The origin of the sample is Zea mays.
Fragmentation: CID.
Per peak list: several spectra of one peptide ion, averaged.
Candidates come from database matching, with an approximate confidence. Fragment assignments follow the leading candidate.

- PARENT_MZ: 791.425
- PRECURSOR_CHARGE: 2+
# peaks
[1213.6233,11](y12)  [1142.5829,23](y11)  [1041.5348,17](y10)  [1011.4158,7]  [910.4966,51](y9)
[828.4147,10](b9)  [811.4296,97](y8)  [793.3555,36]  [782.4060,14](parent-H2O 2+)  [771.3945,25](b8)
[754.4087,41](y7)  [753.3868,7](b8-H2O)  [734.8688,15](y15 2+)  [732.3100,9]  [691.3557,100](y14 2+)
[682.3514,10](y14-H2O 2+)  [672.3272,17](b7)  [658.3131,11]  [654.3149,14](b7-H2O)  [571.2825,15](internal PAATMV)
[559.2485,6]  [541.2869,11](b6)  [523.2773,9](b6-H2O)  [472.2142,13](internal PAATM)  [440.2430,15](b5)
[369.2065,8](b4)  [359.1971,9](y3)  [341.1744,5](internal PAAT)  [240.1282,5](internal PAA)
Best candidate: ISPAATMVGPQVASPR, 99%
Calculated monoisotopic mass: 1580.8345 Da
Matched intensity: 89%